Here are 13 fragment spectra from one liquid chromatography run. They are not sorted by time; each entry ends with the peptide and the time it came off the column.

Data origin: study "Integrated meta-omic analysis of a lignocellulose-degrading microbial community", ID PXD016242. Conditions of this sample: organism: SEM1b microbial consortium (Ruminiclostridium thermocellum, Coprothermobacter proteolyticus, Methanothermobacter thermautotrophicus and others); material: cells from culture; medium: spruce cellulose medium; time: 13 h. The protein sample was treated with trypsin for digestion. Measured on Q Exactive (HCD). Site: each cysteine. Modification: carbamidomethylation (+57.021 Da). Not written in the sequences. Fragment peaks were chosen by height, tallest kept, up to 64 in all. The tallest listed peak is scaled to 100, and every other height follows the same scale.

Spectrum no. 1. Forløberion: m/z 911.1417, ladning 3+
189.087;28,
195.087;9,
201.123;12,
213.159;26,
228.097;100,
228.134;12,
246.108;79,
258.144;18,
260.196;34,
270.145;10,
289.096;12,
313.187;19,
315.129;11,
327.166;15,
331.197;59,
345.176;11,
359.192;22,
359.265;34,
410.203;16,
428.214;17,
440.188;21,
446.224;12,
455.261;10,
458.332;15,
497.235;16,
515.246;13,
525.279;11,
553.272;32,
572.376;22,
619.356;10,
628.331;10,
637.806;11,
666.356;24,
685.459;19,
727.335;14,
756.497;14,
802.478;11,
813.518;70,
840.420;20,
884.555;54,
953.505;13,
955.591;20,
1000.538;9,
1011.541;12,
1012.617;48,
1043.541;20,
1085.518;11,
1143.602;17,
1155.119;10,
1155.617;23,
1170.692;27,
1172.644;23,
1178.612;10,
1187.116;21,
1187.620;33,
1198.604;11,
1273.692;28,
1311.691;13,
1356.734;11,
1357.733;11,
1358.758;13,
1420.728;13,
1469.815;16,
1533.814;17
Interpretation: TSGLSSISSQHIIM(ox)TCGAAGALNVVLK
ID confidence: firm
Lower-ranked matches: none close
Explained peaks:
m/z 189.09: b2
m/z 201.12: int. LS
m/z 213.16: int. VL
m/z 228.10: b3-H2O
m/z 228.13: int. LN
m/z 246.11: b3
m/z 258.14: int. SGL
m/z 260.20: y2
m/z 289.10: int. CGA
m/z 313.19: int. NVV
m/z 331.20: a4
m/z 345.18: int. SGLS
m/z 359.19: b4
m/z 359.27: y3
m/z 428.21: b5-H2O
m/z 440.19: int. SSQH
m/z 446.22: b5
m/z 458.33: y4
m/z 515.25: b6-H2O
m/z 572.38: y5
m/z 628.33: b7-H2O
m/z 685.46: y6
m/z 756.50: y7
m/z 813.52: y8
m/z 884.56: y9
m/z 955.59: y10
m/z 1011.54: y20-CH4SO++
m/z 1012.62: y11
m/z 1043.54: y20++
m/z 1085.52: b11
m/z 1143.60: y22++
m/z 1155.12: y23-CH4SO++
m/z 1155.62: y12-NH3
m/z 1172.64: y12
m/z 1178.61: y23-NH3++
m/z 1187.12: y23++
m/z 1187.62: y23++ M+1
m/z 1198.60: b12
m/z 1273.69: y13
m/z 1311.69: b13
m/z 1356.73: y14-CH4SO
m/z 1357.73: y14-CH4SO M+1
m/z 1420.73: y14
m/z 1469.82: y15-CH4SO
m/z 1533.81: y15
RT: 35.2 min

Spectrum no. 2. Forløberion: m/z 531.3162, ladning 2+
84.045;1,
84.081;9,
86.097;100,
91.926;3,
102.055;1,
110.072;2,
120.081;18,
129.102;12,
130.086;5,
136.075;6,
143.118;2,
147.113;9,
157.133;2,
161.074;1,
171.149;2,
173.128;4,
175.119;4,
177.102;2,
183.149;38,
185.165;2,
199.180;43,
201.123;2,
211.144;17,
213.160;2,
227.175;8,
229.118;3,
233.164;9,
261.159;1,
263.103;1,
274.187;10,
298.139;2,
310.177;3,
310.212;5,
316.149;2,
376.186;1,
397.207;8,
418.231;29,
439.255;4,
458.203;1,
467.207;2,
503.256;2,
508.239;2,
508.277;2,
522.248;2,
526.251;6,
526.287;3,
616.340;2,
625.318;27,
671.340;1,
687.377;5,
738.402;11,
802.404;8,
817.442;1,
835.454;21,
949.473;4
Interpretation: LIPIVESYK
ID confidence: firm
Lower-ranked matches: none close
Explained peaks:
m/z 84.05: imm E-H2O
m/z 84.08: imm K-NH3
m/z 86.10: imm L/I
m/z 102.06: imm E
m/z 129.10: y1-H2O
m/z 130.09: y1-NH3
m/z 136.08: imm Y
m/z 147.11: y1
m/z 183.15: int. IP-CO
m/z 185.17: int. IV-CO
m/z 199.18: a2
m/z 201.12: int. VE-CO
m/z 211.14: int. IP
m/z 213.16: int. IV
m/z 227.18: b2
m/z 229.12: int. VE
m/z 298.14: int. VES-H2O
m/z 310.18: y2
m/z 310.21: int. PIV
m/z 316.15: int. VES
m/z 397.21: y3
m/z 418.23: y7++
m/z 439.26: int. PIVE
m/z 508.24: y4-H2O
m/z 526.25: y4
m/z 526.29: int. PIVES
m/z 625.32: y5
m/z 738.40: y6
m/z 817.44: y7-H2O
m/z 835.45: y7
RT: 25.8 min

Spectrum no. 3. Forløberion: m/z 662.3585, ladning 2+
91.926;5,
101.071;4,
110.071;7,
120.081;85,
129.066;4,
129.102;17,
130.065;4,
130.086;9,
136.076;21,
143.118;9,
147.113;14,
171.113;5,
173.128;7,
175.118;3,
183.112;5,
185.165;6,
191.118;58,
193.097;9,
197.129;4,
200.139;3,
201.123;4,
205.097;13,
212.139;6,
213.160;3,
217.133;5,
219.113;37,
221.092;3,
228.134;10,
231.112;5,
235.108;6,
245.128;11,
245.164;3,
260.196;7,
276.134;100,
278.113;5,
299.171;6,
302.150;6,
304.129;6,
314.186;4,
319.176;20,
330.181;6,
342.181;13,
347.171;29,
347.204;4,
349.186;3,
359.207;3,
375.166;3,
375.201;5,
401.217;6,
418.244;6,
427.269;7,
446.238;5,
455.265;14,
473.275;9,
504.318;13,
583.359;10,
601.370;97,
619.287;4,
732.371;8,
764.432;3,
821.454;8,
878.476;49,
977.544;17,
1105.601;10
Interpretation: AFGAVGGYPPFIK
ID confidence: firm
Lower-ranked matches: none close
Explained peaks:
m/z 101.07: int. GA-CO
m/z 120.08: imm F
m/z 129.07: int. GA
m/z 129.10: y1-H2O
m/z 130.09: y1-NH3
m/z 136.08: imm Y
m/z 143.12: int. AV-CO
m/z 147.11: y1
m/z 171.11: int. AV
m/z 191.12: a2
m/z 193.10: int. GY-CO
m/z 205.10: int. FG
m/z 217.13: int. PF-CO
m/z 219.11: b2
m/z 221.09: int. GY
m/z 228.13: int. GAV
m/z 245.13: int. PF
m/z 260.20: y2
m/z 276.13: b3
m/z 278.11: int. GGY
m/z 319.18: a4
m/z 342.18: int. PPF
m/z 347.17: b4
m/z 375.17: int. GGYP
m/z 375.20: int. FGAV
m/z 418.24: a5
m/z 446.24: b5
m/z 455.27: int. PPFI
m/z 504.32: y4
m/z 601.37: y5
m/z 764.43: y6
m/z 821.45: y7
m/z 878.48: y8
m/z 977.54: y9
m/z 1105.60: y11
RT: 35.1 min

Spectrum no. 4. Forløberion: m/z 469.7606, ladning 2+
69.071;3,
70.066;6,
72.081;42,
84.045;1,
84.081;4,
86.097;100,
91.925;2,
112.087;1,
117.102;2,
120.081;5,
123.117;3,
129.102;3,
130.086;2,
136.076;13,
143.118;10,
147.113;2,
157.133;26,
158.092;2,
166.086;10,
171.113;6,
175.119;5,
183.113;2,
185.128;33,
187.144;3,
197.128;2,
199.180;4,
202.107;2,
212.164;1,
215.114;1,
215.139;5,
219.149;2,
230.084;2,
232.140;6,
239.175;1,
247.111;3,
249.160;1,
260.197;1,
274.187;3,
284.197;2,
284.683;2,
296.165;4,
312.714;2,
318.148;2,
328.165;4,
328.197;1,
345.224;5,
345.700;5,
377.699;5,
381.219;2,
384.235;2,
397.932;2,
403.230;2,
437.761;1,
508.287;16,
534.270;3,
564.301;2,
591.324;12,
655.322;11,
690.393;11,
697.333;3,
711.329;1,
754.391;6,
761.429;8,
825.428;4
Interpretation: IAVM(ox)YLGR
ID confidence: firm
Lower-ranked matches: none close
Explained peaks:
m/z 72.08: imm V
m/z 86.10: imm L/I
m/z 112.09: imm R-NH3
m/z 136.08: imm Y
m/z 143.12: int. AV-CO
m/z 157.13: a2
m/z 158.09: y1-NH3
m/z 171.11: int. AV
m/z 175.12: y1
m/z 185.13: b2
m/z 215.11: y2-NH3
m/z 232.14: y2
m/z 247.11: int. VM(ox)
m/z 284.20: b3
m/z 296.17: y5-CH4SO++
m/z 318.15: int. AVM(ox)
m/z 328.17: y5++
m/z 328.20: y3-NH3
m/z 345.22: y3
m/z 345.70: y6-CH4SO++
m/z 377.70: y6++
m/z 437.76: precursor-CH4SO++
m/z 508.29: y4
m/z 591.32: y5-CH4SO
m/z 655.32: y5
m/z 690.39: y6-CH4SO
m/z 754.39: y6
m/z 761.43: y7-CH4SO
m/z 825.43: y7
RT: 18.3 min

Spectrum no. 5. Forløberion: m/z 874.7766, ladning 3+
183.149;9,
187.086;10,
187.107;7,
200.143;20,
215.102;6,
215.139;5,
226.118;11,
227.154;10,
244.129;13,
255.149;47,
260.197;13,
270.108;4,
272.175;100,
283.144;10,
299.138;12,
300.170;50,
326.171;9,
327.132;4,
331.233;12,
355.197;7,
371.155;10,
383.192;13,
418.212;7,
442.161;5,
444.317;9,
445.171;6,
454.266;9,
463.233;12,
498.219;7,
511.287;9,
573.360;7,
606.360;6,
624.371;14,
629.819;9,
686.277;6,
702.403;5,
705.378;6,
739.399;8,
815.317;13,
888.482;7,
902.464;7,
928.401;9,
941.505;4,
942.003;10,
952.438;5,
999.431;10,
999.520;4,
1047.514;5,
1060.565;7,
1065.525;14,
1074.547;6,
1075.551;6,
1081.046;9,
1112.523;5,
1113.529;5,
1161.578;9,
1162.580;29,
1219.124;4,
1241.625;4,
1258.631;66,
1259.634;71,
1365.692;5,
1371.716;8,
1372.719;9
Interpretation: WLYYDGPIDKIPSGEWEEIALK
ID confidence: firm
Lower-ranked matches: none close
Explained peaks:
m/z 260.20: y2
m/z 270.11: int. DGP
m/z 272.18: a2
m/z 300.17: b2
m/z 326.17: int. PID
m/z 331.23: y3
m/z 355.20: int. IPSG
m/z 371.16: int. PSGE
m/z 383.19: int. DGPI
m/z 442.16: int. YYD
m/z 444.32: y4
m/z 445.17: int. EWE
m/z 454.27: int. PIDK
m/z 463.23: b3
m/z 573.36: y5
m/z 629.82: y11++
m/z 686.28: int. PSGEWE
m/z 702.40: y6
m/z 888.48: y7
m/z 941.51: y17++
m/z 999.52: y8-H2O
m/z 1074.55: y9
m/z 1075.55: y9 M+1
m/z 1161.58: y10
m/z 1258.63: y11
m/z 1259.63: y11 M+1
m/z 1371.72: y12
m/z 1372.72: y12 M+1
RT: 49.2 min

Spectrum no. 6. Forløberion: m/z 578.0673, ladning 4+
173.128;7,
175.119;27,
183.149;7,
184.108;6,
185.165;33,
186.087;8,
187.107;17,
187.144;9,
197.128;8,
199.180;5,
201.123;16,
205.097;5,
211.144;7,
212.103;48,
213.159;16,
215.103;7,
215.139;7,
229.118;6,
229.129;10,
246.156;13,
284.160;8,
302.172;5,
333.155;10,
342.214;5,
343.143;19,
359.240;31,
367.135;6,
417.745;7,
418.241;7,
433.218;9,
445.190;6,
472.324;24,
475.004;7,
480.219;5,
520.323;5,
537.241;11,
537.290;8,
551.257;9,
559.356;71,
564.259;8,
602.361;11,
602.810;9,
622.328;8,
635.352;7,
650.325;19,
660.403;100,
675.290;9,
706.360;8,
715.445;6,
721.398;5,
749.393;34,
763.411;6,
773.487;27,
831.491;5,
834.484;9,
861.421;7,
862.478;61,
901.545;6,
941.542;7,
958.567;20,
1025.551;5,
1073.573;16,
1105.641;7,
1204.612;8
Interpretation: VIVAHDNIPNMFGQITSLIAR
ID confidence: firm
Lower-ranked matches: none close
Explained peaks:
m/z 173.13: int. SL-CO
m/z 175.12: y1
m/z 183.15: int. IP-CO
m/z 184.11: int. PN-CO
m/z 185.17: a2
m/z 186.09: int. GQ
m/z 187.14: int. IT-CO
m/z 197.13: int. IT-H2O
m/z 201.12: int. SL
m/z 205.10: int. FG
m/z 211.14: int. IP
m/z 212.10: int. PN
m/z 213.16: b2
m/z 215.14: int. IT
m/z 229.13: y2-NH3
m/z 246.16: y2
m/z 284.16: int. ITS-H2O
m/z 302.17: int. ITS
m/z 333.16: int. FGQ
m/z 342.21: y3-NH3
m/z 343.14: int. PNM
m/z 359.24: y3
m/z 367.14: int. HDN
m/z 472.32: y4
m/z 480.22: int. HDNI
m/z 520.32: b5
m/z 537.29: b10++
m/z 559.36: y5
m/z 602.81: b11++
m/z 635.35: b6
m/z 660.40: y6
m/z 675.29: int. PNMFGQ
m/z 721.40: a7
m/z 749.39: b7
m/z 773.49: y7
m/z 834.48: a8
m/z 862.48: b8
m/z 901.55: y8
m/z 941.54: y9-NH3
m/z 958.57: y9
m/z 1073.57: b10
m/z 1105.64: y10
m/z 1204.61: b11
RT: 50.6 min

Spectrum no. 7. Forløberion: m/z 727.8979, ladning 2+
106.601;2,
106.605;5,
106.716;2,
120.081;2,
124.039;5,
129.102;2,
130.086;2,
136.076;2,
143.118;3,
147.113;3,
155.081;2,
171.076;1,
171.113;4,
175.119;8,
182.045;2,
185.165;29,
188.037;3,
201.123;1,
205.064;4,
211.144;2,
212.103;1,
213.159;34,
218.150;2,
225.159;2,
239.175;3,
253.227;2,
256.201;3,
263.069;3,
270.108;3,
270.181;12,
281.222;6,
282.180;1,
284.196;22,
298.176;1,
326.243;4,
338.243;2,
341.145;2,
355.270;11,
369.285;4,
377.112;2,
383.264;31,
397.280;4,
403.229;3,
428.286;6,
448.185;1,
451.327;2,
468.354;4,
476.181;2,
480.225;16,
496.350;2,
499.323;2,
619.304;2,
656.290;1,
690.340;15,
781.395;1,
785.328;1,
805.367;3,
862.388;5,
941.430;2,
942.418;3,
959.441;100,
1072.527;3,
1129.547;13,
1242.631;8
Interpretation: IVIGIPGDASEVER
ID confidence: firm
Lower-ranked matches: none close
Explained peaks:
m/z 143.12: int. IG-CO
m/z 155.08: int. PG
m/z 171.11: int. IG
m/z 175.12: y1
m/z 185.17: a2
m/z 211.14: int. IP
m/z 213.16: b2
m/z 270.11: int. PGD
m/z 270.18: int. VIG
m/z 284.20: int. IGI
m/z 326.24: b3
m/z 341.15: int. PGDA
m/z 355.27: a4
m/z 383.26: b4
m/z 403.23: y3
m/z 468.35: a5
m/z 480.23: y9++
m/z 496.35: b5
m/z 619.30: y5
m/z 690.34: y6
m/z 805.37: y7
m/z 862.39: y8
m/z 941.43: y9-H2O
m/z 942.42: y9-NH3
m/z 959.44: y9
m/z 1072.53: y10
m/z 1129.55: y11
m/z 1242.63: y12
RT: 28.9 min

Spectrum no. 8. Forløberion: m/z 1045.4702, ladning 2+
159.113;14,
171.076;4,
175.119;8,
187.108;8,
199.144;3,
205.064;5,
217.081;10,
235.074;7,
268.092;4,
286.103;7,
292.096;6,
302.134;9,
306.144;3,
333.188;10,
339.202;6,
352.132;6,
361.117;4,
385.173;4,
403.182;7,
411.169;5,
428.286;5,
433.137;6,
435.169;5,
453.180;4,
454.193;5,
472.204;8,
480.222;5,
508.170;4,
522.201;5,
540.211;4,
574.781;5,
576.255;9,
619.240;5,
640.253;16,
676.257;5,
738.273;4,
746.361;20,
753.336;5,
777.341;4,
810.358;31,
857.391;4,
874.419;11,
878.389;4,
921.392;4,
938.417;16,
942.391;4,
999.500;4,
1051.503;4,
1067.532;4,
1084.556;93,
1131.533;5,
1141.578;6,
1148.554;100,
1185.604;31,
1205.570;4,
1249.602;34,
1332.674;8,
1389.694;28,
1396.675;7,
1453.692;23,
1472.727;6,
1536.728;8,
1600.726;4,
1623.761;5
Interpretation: SVDTSM(ox)GFTPLQGLCM(ox)GTR
ID confidence: firm
Lower-ranked matches: none close
Explained peaks:
m/z 159.11: a2
m/z 175.12: y1
m/z 187.11: b2
m/z 205.06: int. M(ox)G
m/z 217.08: int. DT
m/z 235.07: int. SM(ox)
m/z 292.10: int. SM(ox)G
m/z 302.13: b3
m/z 306.14: int. GFT
m/z 333.19: y3
m/z 339.20: int. PLQ
m/z 352.13: int. M(ox)GF
m/z 385.17: b4-H2O
m/z 403.18: b4
m/z 453.18: int. M(ox)GFT
m/z 472.20: b5-H2O
m/z 480.22: y4
m/z 574.78: y10++
m/z 576.26: y5-CH4SO
m/z 619.24: b6-H2O
m/z 640.25: y5
m/z 676.26: b7-H2O
m/z 746.36: y7-CH4SO
m/z 753.34: y6
m/z 777.34: b8-CH4SO
m/z 810.36: y7
m/z 874.42: y8-CH4SO
m/z 878.39: b9-CH4SO
m/z 921.39: y8-NH3
m/z 938.42: y8
m/z 942.39: b9
m/z 1051.50: y9
m/z 1084.56: y10-CH4SO
m/z 1131.53: y10-NH3
m/z 1148.55: y10
m/z 1185.60: y11-CH4SO
m/z 1249.60: y11
m/z 1332.67: y12-CH4SO
m/z 1389.69: y13-CH4SO
m/z 1396.68: y12
m/z 1453.69: y13
m/z 1536.73: y14-CH4SO
m/z 1600.73: y14
m/z 1623.76: y15-CH4SO
RT: 31.5 min

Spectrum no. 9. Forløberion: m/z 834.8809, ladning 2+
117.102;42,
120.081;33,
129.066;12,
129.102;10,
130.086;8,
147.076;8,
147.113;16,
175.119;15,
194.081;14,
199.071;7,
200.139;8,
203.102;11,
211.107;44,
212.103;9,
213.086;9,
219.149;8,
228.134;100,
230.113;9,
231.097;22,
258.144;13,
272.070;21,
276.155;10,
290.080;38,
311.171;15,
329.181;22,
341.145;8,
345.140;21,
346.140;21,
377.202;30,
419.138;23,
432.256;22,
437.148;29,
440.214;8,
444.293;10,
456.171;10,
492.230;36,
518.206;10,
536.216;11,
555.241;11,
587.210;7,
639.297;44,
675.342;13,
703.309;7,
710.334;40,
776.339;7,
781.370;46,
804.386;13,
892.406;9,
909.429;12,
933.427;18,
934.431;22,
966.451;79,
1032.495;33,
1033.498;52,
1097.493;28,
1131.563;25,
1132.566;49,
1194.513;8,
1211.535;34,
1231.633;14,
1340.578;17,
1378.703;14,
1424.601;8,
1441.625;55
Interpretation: VQTENMGQAAFDTEK
ID confidence: firm
Lower-ranked matches: none close
Explained peaks:
m/z 120.08: imm F
m/z 129.10: y1-H2O
m/z 130.09: y1-NH3
m/z 147.11: y1
m/z 200.14: a2
m/z 203.10: int. TE-CO
m/z 211.11: b2-NH3
m/z 212.10: int. QT-H2O
m/z 213.09: int. TE-H2O
m/z 228.13: b2
m/z 230.11: int. QT
m/z 231.10: int. TE
m/z 258.14: y2-H2O
m/z 276.16: y2
m/z 311.17: b3-H2O
m/z 329.18: b3
m/z 345.14: int. TEN
m/z 377.20: y3
m/z 440.21: b4-H2O
m/z 492.23: y4
m/z 555.24: b5-NH3
m/z 639.30: y5
m/z 703.31: b6
m/z 710.33: y6
m/z 776.34: y14-H2O++
m/z 781.37: y7
m/z 892.41: y8-NH3
m/z 909.43: y8
m/z 966.45: y9
m/z 1097.49: y10
m/z 1194.51: y11-NH3
m/z 1211.54: y11
m/z 1340.58: y12
m/z 1424.60: y13-NH3
m/z 1441.63: y13
RT: 16.3 min

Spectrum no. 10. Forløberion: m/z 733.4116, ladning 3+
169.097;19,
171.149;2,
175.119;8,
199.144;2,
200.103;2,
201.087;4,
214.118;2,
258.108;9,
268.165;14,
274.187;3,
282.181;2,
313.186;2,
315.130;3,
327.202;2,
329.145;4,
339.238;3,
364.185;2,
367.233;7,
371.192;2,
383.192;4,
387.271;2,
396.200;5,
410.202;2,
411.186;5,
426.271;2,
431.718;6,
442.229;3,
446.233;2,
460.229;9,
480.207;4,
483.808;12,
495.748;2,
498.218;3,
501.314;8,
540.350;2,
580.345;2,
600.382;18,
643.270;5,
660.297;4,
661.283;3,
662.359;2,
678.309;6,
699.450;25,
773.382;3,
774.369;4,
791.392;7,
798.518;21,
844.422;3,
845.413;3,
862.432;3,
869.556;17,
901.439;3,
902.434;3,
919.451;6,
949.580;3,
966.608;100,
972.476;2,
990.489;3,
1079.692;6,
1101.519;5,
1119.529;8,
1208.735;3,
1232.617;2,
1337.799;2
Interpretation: QEGLSYLAGAELPAVVVNIVR
ID confidence: firm
Lower-ranked matches: none close
Explained peaks:
m/z 169.10: int. PA
m/z 171.15: int. VV-CO
m/z 175.12: y1
m/z 199.14: int. VV
m/z 200.10: int. AGA
m/z 201.09: int. AE
m/z 214.12: int. VN
m/z 258.11: b2
m/z 268.17: int. PAV
m/z 274.19: y2
m/z 282.18: int. LPA
m/z 313.19: int. VVN
m/z 315.13: b3
m/z 327.20: int. VNI
m/z 329.15: int. AGAE
m/z 364.19: int. LSY
m/z 367.23: int. PAVV
m/z 371.19: int. GAEL
m/z 387.27: y3
m/z 410.20: b4-H2O
m/z 411.19: b4-NH3
m/z 426.27: int. VVNI
m/z 483.81: y9++
m/z 498.22: b5-NH3
m/z 501.31: y4
m/z 540.35: y10++
m/z 580.35: int. PAVVVN
m/z 600.38: y5
m/z 660.30: b6-H2O
m/z 661.28: b6-NH3
m/z 678.31: b6
m/z 699.45: y6
m/z 773.38: b7-H2O
m/z 774.37: b7-NH3
m/z 791.39: b7
m/z 798.52: y7
m/z 844.42: b8-H2O
m/z 862.43: b8
m/z 869.56: y8
m/z 901.44: b9-H2O
m/z 919.45: b9
m/z 949.58: y9-NH3
m/z 966.61: y9
m/z 972.48: b10-H2O
m/z 990.49: b10
m/z 1079.69: y10
m/z 1101.52: b11-H2O
m/z 1119.53: b11
m/z 1208.74: y11
m/z 1232.62: b12
RT: 59.4 min

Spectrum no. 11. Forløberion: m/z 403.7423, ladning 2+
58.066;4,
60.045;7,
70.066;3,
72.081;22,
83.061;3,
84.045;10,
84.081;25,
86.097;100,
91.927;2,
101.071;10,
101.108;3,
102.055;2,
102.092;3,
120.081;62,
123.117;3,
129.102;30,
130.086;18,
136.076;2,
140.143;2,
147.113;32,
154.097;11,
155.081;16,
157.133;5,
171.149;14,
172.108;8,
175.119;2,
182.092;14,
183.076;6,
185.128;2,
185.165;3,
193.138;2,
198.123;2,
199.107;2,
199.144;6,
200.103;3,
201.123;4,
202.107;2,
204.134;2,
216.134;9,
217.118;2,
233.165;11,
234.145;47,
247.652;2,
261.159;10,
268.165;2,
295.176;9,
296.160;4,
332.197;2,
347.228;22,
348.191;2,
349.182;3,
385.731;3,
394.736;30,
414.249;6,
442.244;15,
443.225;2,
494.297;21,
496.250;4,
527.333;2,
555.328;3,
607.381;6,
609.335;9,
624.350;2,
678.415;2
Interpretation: QALFLSK
ID confidence: firm
Lower-ranked matches: none close
Explained peaks:
m/z 60.05: imm S
m/z 84.05: imm Q-NH3
m/z 84.08: imm K-NH3
m/z 86.10: imm L/I
m/z 101.07: a1
m/z 101.11: imm K
m/z 120.08: imm F
m/z 129.10: y1-H2O
m/z 130.09: y1-NH3
m/z 147.11: y1
m/z 157.13: int. AL-CO
m/z 172.11: a2
m/z 182.09: b2-H2O
m/z 183.08: b2-NH3
m/z 185.13: int. AL
m/z 200.10: b2
m/z 201.12: int. LS
m/z 216.13: y2-H2O
m/z 217.12: y2-NH3
m/z 233.17: int. LF-CO
m/z 234.15: y2
m/z 247.65: y4++
m/z 261.16: int. LF
m/z 295.18: b3-H2O
m/z 296.16: b3-NH3
m/z 332.20: int. ALF
m/z 347.23: y3
m/z 348.19: int. FLS
m/z 394.74: precursor-H2O++
m/z 442.24: b4-H2O
m/z 443.23: b4-NH3
m/z 494.30: y4
m/z 555.33: b5-H2O
m/z 607.38: y5
m/z 678.42: y6
RT: 18.5 min

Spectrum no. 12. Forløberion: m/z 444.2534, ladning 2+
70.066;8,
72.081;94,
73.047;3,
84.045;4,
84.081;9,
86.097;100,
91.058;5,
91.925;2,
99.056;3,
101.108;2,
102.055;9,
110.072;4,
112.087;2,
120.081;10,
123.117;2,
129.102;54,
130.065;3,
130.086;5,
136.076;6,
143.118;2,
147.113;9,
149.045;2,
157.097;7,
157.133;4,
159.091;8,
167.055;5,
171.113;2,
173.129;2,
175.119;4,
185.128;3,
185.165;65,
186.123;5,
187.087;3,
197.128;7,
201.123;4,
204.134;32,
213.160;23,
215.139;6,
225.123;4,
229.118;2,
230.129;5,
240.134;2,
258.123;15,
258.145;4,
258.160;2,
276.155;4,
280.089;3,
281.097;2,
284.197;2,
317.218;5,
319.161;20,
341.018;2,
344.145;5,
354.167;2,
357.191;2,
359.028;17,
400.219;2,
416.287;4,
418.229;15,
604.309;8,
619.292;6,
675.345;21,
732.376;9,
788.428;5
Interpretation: VLAWVDGK
ID confidence: firm
Lower-ranked matches: none close
Explained peaks:
m/z 72.08: imm V
m/z 84.08: imm K-NH3
m/z 86.10: imm L/I
m/z 101.11: imm K
m/z 129.10: y1-H2O
m/z 130.09: y1-NH3
m/z 147.11: y1
m/z 157.13: int. LA-CO
m/z 159.09: imm W
m/z 185.13: int. LA
m/z 185.17: a2
m/z 186.12: y2-H2O
m/z 204.13: y2
m/z 213.16: b2
m/z 230.13: int. AW-CO
m/z 258.12: int. AW
m/z 284.20: b3
m/z 319.16: y3
m/z 357.19: int. AWV
m/z 400.22: y4-H2O
m/z 418.23: y4
m/z 604.31: y5
m/z 675.35: y6
m/z 788.43: y7
RT: 20.7 min

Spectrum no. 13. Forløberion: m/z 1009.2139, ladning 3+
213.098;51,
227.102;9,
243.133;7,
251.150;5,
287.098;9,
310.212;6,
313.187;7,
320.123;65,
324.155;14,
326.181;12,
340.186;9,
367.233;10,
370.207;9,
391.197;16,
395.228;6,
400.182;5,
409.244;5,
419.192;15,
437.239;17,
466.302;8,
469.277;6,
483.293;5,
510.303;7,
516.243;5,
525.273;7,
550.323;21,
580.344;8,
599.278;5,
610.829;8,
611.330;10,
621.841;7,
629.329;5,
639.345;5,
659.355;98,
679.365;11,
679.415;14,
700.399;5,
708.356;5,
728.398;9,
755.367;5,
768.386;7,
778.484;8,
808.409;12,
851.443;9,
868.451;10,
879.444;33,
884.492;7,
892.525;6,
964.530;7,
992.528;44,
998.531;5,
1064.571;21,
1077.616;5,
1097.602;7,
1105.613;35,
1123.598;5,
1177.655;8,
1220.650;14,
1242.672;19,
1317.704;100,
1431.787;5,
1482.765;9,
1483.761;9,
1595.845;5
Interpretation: GFDVPVLGVNVVNGDLIPPELIEEAILHG
ID confidence: firm
Lower-ranked matches: none close
Explained peaks:
m/z 213.10: y2
m/z 227.10: int. PE
m/z 243.13: int. EL
m/z 251.15: int. LH
m/z 287.10: int. NGD
m/z 310.21: int. PVL
m/z 313.19: int. VNV
m/z 320.12: b3
m/z 324.16: int. PPE
m/z 326.18: y3
m/z 340.19: int. PEL
m/z 367.23: int. PVLG
m/z 370.21: int. GVNV
m/z 391.20: a4
m/z 400.18: int. NGDL
m/z 419.19: b4
m/z 437.24: int. IPPE
m/z 466.30: int. PVLGV
m/z 510.30: y5
m/z 516.24: b5
m/z 550.32: int. PPELI
m/z 580.34: int. PVLGVN
m/z 610.83: y11++
m/z 611.33: y11++ M+1
m/z 639.35: y6
m/z 659.36: y12++
m/z 679.37: int. PPELIE
m/z 700.40: a7
m/z 728.40: b7
m/z 768.39: y7
m/z 884.49: b9
m/z 998.53: b10
m/z 1097.60: b11
m/z 1123.60: y10
m/z 1220.65: y11
m/z 1317.70: y12
m/z 1482.77: b15
m/z 1483.76: b15 M+1
m/z 1595.85: b16
RT: 80.9 min